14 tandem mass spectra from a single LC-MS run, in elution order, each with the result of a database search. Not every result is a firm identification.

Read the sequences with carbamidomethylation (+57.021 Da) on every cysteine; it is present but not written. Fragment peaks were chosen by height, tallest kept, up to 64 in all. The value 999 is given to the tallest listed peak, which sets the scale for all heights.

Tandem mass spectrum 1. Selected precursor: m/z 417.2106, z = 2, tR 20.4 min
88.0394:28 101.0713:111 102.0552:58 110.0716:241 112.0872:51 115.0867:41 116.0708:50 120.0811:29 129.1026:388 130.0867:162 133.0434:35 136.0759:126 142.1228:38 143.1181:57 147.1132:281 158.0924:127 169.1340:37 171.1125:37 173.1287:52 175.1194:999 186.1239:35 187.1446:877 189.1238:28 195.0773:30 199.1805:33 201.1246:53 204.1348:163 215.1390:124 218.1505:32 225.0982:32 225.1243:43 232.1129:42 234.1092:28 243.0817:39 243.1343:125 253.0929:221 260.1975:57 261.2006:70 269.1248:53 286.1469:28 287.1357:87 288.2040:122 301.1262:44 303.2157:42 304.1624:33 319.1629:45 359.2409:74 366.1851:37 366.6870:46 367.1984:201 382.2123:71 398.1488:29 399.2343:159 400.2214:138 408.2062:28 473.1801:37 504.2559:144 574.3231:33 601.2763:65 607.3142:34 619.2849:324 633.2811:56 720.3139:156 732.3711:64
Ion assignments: y1 = 147.1132, y2 = 204.1348, y3 = 367.1984, y4 = 504.2559, y5 = 619.2849, y6 = 732.3711, y6²⁺ = 366.6870, b2 = 215.1390, y1-H2O = 129.1026, y1-NH3 = 130.0867, y2-H2O = 186.1239, y5-H2O = 601.2763, a2 = 187.1446, precursor-H2O²⁺ = 408.2062, int(DHYG) = 473.1801, imm D = 88.0394, imm H = 110.0716, imm Y = 136.0759
Best candidate: TIDHYGK
Probability correct: 99%
Molecular formula: C37H56N10O12
Intensity explained: 47%
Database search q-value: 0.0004
Protein match: Short-chain dehydrogenease/reductase (692844, Q2F652)
Protein positions: 75-81
Order not fixed by the main ion series: none

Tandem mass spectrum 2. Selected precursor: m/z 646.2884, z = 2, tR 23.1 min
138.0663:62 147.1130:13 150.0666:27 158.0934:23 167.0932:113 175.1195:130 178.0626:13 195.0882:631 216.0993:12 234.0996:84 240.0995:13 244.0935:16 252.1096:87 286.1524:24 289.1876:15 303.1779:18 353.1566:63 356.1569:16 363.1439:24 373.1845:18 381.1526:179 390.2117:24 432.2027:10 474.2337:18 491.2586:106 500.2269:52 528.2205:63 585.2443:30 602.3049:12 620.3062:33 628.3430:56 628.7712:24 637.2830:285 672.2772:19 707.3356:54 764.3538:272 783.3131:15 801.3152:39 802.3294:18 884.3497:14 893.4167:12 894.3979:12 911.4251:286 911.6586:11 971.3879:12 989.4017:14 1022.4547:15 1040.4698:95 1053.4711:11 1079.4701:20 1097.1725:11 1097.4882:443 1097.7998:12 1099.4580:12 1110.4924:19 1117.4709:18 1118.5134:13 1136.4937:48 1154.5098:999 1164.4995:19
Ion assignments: y1 = 175.1195, y2 = 303.1779, y3 = 390.2117, y4 = 491.2586, y5 = 620.3062, y6 = 707.3356, y7 = 764.3538, y8 = 911.4251, y9 = 1040.4698, y10 = 1097.4882, y11 = 1154.5098, b2 = 195.0882, b3 = 252.1096, b4 = 381.1526, b5 = 528.2205, b6 = 585.2443, b7 = 672.2772, b8 = 801.3152, b10 = 989.4017, b11 = 1117.4709, y1-NH3 = 158.0934, y2-NH3 = 286.1524, y3-NH3 = 373.1845, y4-NH3 = 474.2337, y8-H2O = 893.4167, y8-NH3 = 894.3979, y9-H2O = 1022.4547, y10-H2O = 1079.4701, y11-H2O = 1136.4937, b3-H2O = 234.0996, b4-H2O = 363.1439, b8-H2O = 783.3131, b9-H2O = 884.3497, b10-H2O = 971.3879, b11-H2O = 1099.4580, a2 = 167.0932, a4 = 353.1566, a5 = 500.2269, precursor-H2O²⁺ = 637.2830, int(SQ) = 216.0993, int(GGE) = 244.0935
Best candidate: HGGEFGSETSQR
Probability correct: 99%
Molecular formula: C52H78N18O21
Intensity explained: 92%
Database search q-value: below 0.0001
Order not fixed by the main ion series: none

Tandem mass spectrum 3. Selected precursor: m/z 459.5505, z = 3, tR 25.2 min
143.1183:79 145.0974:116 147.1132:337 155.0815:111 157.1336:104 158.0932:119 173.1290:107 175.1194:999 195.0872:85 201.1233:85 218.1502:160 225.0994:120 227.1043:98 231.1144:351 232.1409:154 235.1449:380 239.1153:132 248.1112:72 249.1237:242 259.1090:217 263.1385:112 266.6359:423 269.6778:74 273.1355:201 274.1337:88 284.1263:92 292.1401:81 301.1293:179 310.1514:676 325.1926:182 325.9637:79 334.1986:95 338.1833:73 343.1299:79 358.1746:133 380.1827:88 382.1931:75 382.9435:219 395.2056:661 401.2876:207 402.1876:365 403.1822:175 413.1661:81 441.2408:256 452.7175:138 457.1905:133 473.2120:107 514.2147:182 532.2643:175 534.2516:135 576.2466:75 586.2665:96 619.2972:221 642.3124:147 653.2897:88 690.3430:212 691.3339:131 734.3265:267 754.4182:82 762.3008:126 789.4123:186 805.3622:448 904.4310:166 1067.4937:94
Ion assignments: y1 = 175.1194, y2 = 338.1833, y3 = 395.2056, y4 = 532.2643, y4²⁺ = 266.6359, y5 = 619.2972, y6 = 734.3265, y7 = 805.3622, y7²⁺ = 403.1822, y8 = 904.4310, y8²⁺ = 452.7175, y9 = 1067.4937, y9²⁺ = 534.2516, y10³⁺ = 402.1876, b3 = 310.1514, b4 = 473.2120, y1-NH3 = 158.0932, b2-H2O = 155.0815, b3-H2O = 292.1401, a2 = 145.0974, int(HG) = 195.0872, int(SH) = 225.0994, int(YV-CO) = 235.1449, int(TH) = 239.1153, int(YV) = 263.1385, int(HY-CO) = 273.1355, int(HY) = 301.1293
Best candidate: ATHYVADSHGYR
Probability correct: 99%
Molecular formula: C60H85N19O19
Intensity explained: 56%
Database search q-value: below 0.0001
Order not fixed by the main ion series: A1-T2

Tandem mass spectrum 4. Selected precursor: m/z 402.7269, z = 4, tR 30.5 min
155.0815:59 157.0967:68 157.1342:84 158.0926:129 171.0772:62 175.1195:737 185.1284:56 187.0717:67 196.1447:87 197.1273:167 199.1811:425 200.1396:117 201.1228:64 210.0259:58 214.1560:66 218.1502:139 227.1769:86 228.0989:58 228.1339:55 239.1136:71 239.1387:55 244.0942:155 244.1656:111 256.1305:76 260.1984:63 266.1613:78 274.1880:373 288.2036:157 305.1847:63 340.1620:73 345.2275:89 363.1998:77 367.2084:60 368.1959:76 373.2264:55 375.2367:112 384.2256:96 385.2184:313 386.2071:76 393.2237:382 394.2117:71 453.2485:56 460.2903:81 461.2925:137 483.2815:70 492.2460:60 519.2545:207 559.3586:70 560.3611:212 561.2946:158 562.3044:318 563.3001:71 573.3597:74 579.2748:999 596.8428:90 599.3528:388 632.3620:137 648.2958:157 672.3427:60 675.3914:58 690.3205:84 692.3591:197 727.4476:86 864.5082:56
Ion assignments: y2 = 260.1984, y7 = 599.3528, y8 = 727.4476, y9 = 864.5082, y10²⁺ = 483.2815, y12²⁺ = 596.8428, y13²⁺ = 632.3620, b2 = 157.0967
Best candidate: VGSTANITHKPGGGAIK
Probability correct: 90%
Molecular formula: C69H118N22O22
Intensity explained: 11%
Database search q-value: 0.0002
Protein match: Microtubule-associated protein (100302034, A0A8R2LVT3)
Protein positions: 662-678
Order not fixed by the main ion series: V1-G2, S3-T4, N6-I7, P11-A15, I16-K17

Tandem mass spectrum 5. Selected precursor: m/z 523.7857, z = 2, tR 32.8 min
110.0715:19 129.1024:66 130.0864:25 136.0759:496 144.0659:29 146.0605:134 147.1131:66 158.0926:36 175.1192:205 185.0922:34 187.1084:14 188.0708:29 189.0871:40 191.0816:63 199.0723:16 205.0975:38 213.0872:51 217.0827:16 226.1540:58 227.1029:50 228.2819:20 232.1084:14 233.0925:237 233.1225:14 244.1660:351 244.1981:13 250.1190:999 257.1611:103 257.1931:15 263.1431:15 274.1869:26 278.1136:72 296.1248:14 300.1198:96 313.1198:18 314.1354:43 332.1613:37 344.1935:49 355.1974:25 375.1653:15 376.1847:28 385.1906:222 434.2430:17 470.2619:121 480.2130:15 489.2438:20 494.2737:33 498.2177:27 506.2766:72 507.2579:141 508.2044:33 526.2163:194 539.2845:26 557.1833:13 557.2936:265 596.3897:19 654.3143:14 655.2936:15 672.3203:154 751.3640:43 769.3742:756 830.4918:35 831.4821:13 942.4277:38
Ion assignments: y1 = 147.1131, y5 = 596.3897, y7 = 830.4918, b2 = 217.0827, y1-H2O = 129.1024, y1-NH3 = 130.0864, b2-H2O = 199.0723, a2 = 189.0871, imm H = 110.0715
Best candidate: DTSFAHLKK
Probability correct: 90%
Molecular formula: C47H75N13O14
Intensity explained: 5%
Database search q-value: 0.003
Protein match: Cathepsin B (Q9BLI9)
Protein positions: 49-57
Order not fixed by the main ion series: D1-T2, S3-F4, A5-K8
Likely also present: NYPDSPEPK/2 at m/z 523.74, with y2 = 244.1660, b2 = 278.1136, b3 = 375.1653, y4 = 470.2619, y5 = 557.2936, y6 = 672.3203, y7 = 769.3742

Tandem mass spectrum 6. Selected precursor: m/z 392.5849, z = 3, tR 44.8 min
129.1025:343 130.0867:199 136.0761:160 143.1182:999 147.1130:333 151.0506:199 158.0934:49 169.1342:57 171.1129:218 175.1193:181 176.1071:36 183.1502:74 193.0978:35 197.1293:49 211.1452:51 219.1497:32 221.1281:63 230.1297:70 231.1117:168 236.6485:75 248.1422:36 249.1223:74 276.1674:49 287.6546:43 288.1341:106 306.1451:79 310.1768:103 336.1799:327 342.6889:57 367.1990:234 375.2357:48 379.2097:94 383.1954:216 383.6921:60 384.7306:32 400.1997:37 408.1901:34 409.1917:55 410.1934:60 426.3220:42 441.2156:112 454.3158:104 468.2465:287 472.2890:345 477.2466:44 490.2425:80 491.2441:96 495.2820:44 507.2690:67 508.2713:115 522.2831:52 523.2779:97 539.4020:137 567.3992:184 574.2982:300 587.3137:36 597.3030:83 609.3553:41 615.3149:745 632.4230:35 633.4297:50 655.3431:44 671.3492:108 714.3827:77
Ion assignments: y1 = 175.1193, y2 = 276.1674, y3 = 375.2357, y4 = 472.2890, y4²⁺ = 236.6485, b4 = 454.3158, b5 = 567.3992, y1-NH3 = 158.0934, b4-NH3²⁺ = 219.1497, a4 = 426.3220, a5 = 539.4020
Best candidate: RLAIIHPVTR
Probability correct: 90%
Molecular formula: C53H94N18O12
Intensity explained: 15%
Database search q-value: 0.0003
Order not fixed by the main ion series: R1-I4

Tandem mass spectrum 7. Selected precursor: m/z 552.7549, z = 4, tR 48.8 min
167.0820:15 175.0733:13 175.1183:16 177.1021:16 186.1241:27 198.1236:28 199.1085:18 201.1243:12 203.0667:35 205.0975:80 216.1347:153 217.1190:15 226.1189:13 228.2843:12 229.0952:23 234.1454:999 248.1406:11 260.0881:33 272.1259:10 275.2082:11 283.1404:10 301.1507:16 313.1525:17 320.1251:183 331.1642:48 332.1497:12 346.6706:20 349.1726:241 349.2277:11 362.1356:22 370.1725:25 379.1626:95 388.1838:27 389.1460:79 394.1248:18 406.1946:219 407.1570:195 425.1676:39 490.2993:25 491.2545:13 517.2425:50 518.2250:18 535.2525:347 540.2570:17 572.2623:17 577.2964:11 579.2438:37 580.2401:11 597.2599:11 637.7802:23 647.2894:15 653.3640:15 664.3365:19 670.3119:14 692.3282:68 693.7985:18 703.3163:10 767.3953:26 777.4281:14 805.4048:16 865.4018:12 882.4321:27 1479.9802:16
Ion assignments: y2 = 275.2082, y4 = 490.2993, y5 = 653.3640, y6 = 767.3953, y7 = 882.4321, y9²⁺ = 572.2623, y10²⁺ = 637.7802, b5 = 577.2964, b6 = 692.3282, b6²⁺ = 346.6706, b7 = 805.4048, y7-NH3 = 865.4018, y9-CH4SO²⁺ = 540.2570, y11-NH3²⁺ = 693.7985, b4-NH3²⁺ = 199.1085
Best candidate: IGKDYDIEMNM[Oxidation]DNYTNKK
Probability correct: 75%
Alternatives: IGKDYDIEM[Oxidation]NMDNYTNKK (prob. 15%)
The site of the modification is ambiguous.

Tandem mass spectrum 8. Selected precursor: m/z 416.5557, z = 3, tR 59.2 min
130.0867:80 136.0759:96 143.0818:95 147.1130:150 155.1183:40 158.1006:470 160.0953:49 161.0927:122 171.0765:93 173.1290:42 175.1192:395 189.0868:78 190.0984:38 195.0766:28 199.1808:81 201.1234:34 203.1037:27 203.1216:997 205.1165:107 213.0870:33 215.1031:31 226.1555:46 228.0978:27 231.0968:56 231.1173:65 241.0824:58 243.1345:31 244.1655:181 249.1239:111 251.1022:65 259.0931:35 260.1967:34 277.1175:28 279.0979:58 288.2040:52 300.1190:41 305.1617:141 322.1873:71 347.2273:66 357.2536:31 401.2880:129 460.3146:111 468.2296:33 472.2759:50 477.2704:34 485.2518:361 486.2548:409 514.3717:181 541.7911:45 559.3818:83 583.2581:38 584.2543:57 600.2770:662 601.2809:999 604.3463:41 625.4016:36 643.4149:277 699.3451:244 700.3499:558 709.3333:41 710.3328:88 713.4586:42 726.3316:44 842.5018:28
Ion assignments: y1 = 147.1130, y2 = 244.1655, y3 = 357.2536, y4 = 472.2759, y6 = 713.4586, y7 = 842.5018, b2 = 277.1175, y1-NH3 = 130.0867, y2-H2O = 226.1555, y8-H2O²⁺ = 477.2704, y9-H2O²⁺ = 541.7911, a2 = 249.1239
Best candidate: FEEELKDLPK
Probability correct: 90%
Molecular formula: C57H90N12O19
Intensity explained: 9%
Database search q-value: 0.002
Order not fixed by the main ion series: F1-E2, L5-K6
Likely also present: DGTVISLK/2 at m/z 416.74, with y2 = 260.1967, y3 = 347.2273, y4 = 460.3146, b5 = 486.2548, y5 = 559.3818

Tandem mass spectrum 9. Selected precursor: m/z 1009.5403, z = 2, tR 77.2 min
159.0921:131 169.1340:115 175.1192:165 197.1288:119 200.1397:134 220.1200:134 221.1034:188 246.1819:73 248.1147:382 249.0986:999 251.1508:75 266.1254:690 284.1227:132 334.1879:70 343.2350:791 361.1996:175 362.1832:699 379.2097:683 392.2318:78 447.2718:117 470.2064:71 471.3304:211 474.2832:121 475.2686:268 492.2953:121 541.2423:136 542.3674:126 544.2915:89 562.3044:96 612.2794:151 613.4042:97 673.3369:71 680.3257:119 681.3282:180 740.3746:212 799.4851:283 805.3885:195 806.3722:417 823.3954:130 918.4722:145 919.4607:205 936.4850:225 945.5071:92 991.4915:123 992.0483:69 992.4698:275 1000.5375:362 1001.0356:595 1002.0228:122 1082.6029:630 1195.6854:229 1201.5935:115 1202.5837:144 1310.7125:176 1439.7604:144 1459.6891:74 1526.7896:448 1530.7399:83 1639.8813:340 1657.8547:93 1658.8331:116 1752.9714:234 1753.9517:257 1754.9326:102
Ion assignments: y2 = 246.1819, y3 = 343.2350, y4 = 471.3304, y5 = 542.3674, y6 = 613.4042, y7 = 799.4851, y10 = 1082.6029, y11 = 1195.6854, y12 = 1310.7125, y13 = 1439.7604, y14 = 1526.7896, y15 = 1639.8813, y16 = 1752.9714, y17²⁺ = 945.5071, b2 = 266.1254, b3 = 379.2097, b4 = 492.2953, b7 = 823.3954, b8 = 936.4850, b2-H2O = 248.1147, b2-NH3 = 249.0986, b3-H2O = 361.1996, b3-NH3 = 362.1832, b4-H2O = 474.2832, b4-NH3 = 475.2686, b5-NH3 = 562.3044, b7-H2O = 805.3885, b7-NH3 = 806.3722, b8-H2O = 918.4722, b8-NH3 = 919.4607, b11-H2O = 1201.5935, b13-NH3 = 1459.6891, b14-NH3 = 1530.7399, b15-NH3 = 1658.8331, precursor-H2O²⁺ = 1000.5375, precursor-NH3²⁺ = 1001.0356, int(PV-CO) = 169.1340, int(PV) = 197.1288, int(AK) = 200.1397, int(HL) = 251.1508, int(PAD) = 284.1227, int(PADW) = 470.2064, int(PADWA) = 541.2423, int(PADWAA) = 612.2794, imm W = 159.0921
Best candidate: QHLLSEDLPADWAAKPVK
Probability correct: 99%
Molecular formula: C92H144N24O27
Intensity explained: 82%
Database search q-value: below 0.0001
Protein match: Protein disulfide-isomerase (PDI, Q9GPH2)
Protein positions: 351-368
Order not fixed by the main ion series: P9-D11, V17-K18

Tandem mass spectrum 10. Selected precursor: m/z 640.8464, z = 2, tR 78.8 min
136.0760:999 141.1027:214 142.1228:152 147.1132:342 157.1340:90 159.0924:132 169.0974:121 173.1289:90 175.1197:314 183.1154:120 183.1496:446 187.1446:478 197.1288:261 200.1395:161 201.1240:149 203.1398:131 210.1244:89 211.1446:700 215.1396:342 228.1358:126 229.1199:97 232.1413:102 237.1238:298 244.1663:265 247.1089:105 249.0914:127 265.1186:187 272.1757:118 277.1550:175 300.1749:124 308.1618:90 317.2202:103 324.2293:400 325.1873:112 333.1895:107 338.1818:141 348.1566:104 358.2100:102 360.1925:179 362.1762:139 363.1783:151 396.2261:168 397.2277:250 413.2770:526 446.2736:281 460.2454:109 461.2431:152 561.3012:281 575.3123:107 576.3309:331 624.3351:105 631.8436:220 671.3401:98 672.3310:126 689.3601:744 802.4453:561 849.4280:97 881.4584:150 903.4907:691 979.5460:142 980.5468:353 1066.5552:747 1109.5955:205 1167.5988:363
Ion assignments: y1 = 175.1197, y2 = 232.1413, y3 = 333.1895, y4 = 446.2736, y5 = 561.3012, y6 = 689.3601, y7 = 802.4453, y8 = 903.4907, y9 = 1066.5552, y10 = 1167.5988, b2 = 215.1396, y6-NH3 = 672.3310, b2-H2O = 197.1288, b3-H2O = 360.1925, b4-H2O = 461.2431, a2 = 187.1446, precursor-H2O²⁺ = 631.8436, int(DI-CO) = 201.1240, int(DI) = 229.1199, int(TY-CO) = 237.1238, int(TY-H2O) = 247.1089, int(TY) = 265.1186, imm Y = 136.0760
Best candidate: ITYTIQDITGR
Probability correct: 99%
Molecular formula: C56H93N15O19
Intensity explained: 50%
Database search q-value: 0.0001
Protein match: Replication protein A middle subunit (BmRPA2, Q5TLD2)
Protein positions: 76-86
Order not fixed by the main ion series: none

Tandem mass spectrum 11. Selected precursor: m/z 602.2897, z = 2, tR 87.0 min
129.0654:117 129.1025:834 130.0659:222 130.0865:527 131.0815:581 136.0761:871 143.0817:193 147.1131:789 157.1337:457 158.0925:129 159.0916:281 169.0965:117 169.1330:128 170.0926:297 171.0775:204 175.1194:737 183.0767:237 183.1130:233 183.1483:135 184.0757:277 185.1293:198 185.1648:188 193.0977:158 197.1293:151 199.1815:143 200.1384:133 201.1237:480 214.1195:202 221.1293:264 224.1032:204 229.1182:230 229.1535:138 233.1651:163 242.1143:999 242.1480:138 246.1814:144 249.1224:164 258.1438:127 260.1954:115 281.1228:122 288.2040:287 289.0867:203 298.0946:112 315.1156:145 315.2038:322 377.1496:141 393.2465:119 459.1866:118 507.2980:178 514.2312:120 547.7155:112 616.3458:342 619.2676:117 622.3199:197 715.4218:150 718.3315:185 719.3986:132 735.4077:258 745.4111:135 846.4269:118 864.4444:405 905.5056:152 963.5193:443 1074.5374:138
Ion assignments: y1 = 175.1194, y2 = 288.2040, y5 = 616.3458, y6 = 715.4218, b2 = 289.0867, y1-NH3 = 158.0925
Best candidate: [Acetyl]-MDAEVAEQLR
Probability correct: 90%
Molecular formula: C49H82N14O19S
Intensity explained: 11%
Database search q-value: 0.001
Protein match: 26S proteasome non-ATPase regulatory subunit 5 (A0A8R2APU6)
Protein positions: 1-10
Order not fixed by the main ion series: M1-D2, A3-E4, A6-Q8

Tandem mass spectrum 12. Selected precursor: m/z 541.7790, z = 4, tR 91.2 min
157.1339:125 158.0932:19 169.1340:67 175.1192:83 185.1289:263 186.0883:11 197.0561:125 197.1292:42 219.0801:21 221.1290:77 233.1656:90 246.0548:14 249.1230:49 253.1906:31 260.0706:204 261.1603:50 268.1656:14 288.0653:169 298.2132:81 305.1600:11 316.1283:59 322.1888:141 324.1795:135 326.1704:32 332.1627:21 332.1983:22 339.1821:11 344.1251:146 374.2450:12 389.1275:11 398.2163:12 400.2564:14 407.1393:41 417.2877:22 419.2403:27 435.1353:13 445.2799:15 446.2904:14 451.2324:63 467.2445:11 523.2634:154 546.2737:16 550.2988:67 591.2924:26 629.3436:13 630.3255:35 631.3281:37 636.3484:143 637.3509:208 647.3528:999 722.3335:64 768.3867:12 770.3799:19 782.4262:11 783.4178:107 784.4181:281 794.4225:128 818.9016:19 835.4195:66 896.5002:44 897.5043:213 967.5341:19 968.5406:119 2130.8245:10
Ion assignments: y1 = 175.1192, y2 = 322.1888, y3 = 419.2403, y5 = 631.3281, y6 = 768.3867, y13²⁺ = 770.3799, y14²⁺ = 818.9016, y14³⁺ = 546.2737, b2 = 219.0801, b3 = 332.1627, y1-NH3 = 158.0932, y2-NH3 = 305.1600, b3-CH4SO = 268.1656
Best candidate: M[Oxidation]AIPVPPGFYHAVHPDPFR
Probability correct: 90%
Molecular formula: C103H146N26O24S
Intensity explained: 9%
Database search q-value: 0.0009
Protein match: Alanine--glyoxylate aminotransferase 2, mitochondrial (A0A8R1WNA8)
Protein positions: 188-206
Order not fixed by the main ion series: M1-A2, P4-V5, P7-V13, P15-D16

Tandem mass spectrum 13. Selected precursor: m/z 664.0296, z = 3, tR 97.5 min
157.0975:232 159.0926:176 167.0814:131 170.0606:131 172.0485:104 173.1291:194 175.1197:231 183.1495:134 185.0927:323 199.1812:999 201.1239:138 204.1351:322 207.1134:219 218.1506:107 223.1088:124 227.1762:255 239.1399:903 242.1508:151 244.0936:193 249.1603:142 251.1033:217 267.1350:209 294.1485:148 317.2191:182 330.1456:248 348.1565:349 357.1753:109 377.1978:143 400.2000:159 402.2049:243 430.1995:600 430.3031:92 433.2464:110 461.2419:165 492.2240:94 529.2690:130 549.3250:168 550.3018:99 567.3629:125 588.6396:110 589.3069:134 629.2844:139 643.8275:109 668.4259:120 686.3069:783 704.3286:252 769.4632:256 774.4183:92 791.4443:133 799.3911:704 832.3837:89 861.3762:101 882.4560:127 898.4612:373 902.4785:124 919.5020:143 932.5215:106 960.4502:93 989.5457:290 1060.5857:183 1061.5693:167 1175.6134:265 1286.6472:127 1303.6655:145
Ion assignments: y2 = 204.1351, y3 = 317.2191, y4 = 430.3031, y5 = 567.3629, y7 = 769.4632, y8 = 932.5215, y9 = 989.5457, y10 = 1060.5857, y11 = 1175.6134, y12 = 1303.6655, y16²⁺ = 882.4560, y16³⁺ = 588.6396, b2 = 227.1762, y12-NH3 = 1286.6472, y12-NH3²⁺ = 643.8275, a2 = 199.1812, int(DAG) = 244.0936, int(PSY-H2O) = 330.1456, int(PSY) = 348.1565, int(LQD) = 357.1753, int(LPSY) = 461.2419, int(PSYLQD) = 704.3286
Best candidate: LLPSYLQDAGYTTHLLGK
Probability correct: 99%
Molecular formula: C92H144N22O27
Intensity explained: 36%
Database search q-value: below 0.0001
Protein match: Sulfatase N-terminal domain-containing protein (A0A8R2C4Y6)
Protein positions: 108-125
Order not fixed by the main ion series: P3-L6, G17-K18

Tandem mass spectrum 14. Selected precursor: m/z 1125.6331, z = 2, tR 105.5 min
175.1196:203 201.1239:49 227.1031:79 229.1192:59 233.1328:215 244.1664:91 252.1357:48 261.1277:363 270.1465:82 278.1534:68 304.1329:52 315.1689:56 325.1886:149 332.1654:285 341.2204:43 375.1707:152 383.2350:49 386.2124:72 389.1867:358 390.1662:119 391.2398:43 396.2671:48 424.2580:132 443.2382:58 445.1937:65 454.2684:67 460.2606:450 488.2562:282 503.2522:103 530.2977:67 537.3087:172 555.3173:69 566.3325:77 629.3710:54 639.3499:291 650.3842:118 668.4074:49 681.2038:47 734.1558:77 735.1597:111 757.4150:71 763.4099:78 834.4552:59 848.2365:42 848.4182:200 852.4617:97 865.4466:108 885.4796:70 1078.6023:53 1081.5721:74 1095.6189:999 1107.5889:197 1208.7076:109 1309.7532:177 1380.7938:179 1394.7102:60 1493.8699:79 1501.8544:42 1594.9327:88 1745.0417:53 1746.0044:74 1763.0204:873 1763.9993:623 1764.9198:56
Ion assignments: y2 = 244.1664, y5 = 530.2977, y6 = 629.3710, y7 = 757.4150, y8 = 885.4796, y10 = 1095.6189, y11 = 1208.7076, y12 = 1309.7532, y13 = 1380.7938, y14 = 1493.8699, y15 = 1594.9327, y17 = 1763.0204, b2 = 261.1277, b3 = 332.1654, b4 = 389.1867, b5 = 488.2562, y10-NH3 = 1078.6023, y17-NH3 = 1746.0044, b4-CH4SO = 325.1886, b5-CH4SO = 424.2580, b9-H2O = 852.4617, a2 = 233.1328, a5 = 460.2606, int(PAT-H2O) = 252.1357, int(PAT) = 270.1465, int(VNT) = 315.1689, int(LAGV) = 341.2204, int(PATLA) = 454.2684, int(PATLAT) = 555.3173, int(PIQQV) = 566.3325
Best candidate: M[Oxidation]LAGVPATLATIPIQQVNTAPK
Probability correct: 99%
Molecular formula: C100H172N26O30S
Intensity explained: 61%
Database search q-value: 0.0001
Order not fixed by the main ion series: M1-L2, P6-A7, P13-I14, N18-A20, P21-K22

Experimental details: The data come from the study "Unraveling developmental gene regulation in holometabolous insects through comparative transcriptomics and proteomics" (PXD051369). The biological material was derived from Bombyx mori. Experimental condition: material: whole animal; time: pupa, day 3 post-pupation; stage: pupa. The enzyme used for digestion was trypsin. Tandem mass spectra were obtained on Orbitrap Exploris 480 by means of HCD fragmentation.